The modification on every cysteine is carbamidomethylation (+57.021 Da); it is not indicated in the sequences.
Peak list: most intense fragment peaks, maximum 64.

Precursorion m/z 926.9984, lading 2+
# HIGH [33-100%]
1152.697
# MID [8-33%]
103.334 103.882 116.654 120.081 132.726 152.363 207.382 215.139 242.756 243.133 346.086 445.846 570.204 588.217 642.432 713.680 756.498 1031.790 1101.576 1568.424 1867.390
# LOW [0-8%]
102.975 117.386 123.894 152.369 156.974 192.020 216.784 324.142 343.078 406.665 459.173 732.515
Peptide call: LEDDDIPIADLIELLR
Conf.: 90%
Also possible: -
Chemical formula: C82H137N19O29 | Calculated mass: 1851.9830 Da | Intensity explained: 43% | Protein: Apolipophorin (2, A0A2B4RUI0) | Organism: Stylophora pistillata | Cleavage: one end was not made by the enzyme
What each peak is: 215.139 a2 | 243.133 b2 | 346.086 int. DDD | 459.173 int. DDDI | 570.204 b5-H2O | 588.217 b5 | 756.498 y6 | 1152.697 y10

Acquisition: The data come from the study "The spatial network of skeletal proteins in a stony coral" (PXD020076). Organism: Stylophora pistillata. Conditions of this sample: material: skeleton (cleaned skeletal powder); treatment: BS3 cross-linking; extract: EDTA-soluble skeletal organic matrix. Enzyme: trypsin. What were the spectra measured on? Q Exactive HF.